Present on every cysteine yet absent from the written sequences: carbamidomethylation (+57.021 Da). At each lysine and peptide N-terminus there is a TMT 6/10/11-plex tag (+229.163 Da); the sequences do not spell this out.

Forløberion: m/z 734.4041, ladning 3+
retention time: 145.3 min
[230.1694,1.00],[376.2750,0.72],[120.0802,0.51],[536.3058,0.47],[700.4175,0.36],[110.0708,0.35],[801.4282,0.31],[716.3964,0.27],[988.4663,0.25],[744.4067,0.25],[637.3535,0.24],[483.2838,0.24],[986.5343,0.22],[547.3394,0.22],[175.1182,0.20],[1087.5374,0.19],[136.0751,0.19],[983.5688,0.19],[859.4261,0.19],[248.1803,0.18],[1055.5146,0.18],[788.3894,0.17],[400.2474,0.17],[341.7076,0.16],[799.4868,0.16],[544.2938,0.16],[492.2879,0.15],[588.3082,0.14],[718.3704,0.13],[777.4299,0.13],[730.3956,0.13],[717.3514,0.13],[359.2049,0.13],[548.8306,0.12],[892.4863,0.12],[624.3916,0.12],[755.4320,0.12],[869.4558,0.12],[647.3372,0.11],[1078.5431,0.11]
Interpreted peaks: y1 +R at 175.1182 | y3 +PS at 359.2049 | y5 +TQ at 588.3082 | y6 +E at 717.3514 | y7 +A at 788.3894 | y8 +A at 859.4261 | y9 +E at 988.4663 | y10 +V at 1087.5374 | b5 at 700.4175 | b6 +V at 799.4868 | b8-H2O at 983.5688 | tag ion at 230.1694
Proposed sequence: QVATAVTTLVEAAETQPSR, 99%
PTMs: only the fixed ones | Molecular formula: C91[13C]4H162N25[15N]O33 | Cleavages seen: 10 of 18 | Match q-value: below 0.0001 | Protein's organism: Felis catus | Measured neutral mass: 2200.190 Da

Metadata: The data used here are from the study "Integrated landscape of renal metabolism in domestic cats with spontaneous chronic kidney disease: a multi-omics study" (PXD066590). The sample is from Felis catus. The protease used was trypsin. Tandem mass spectra were obtained on Orbitrap Fusion Lumos.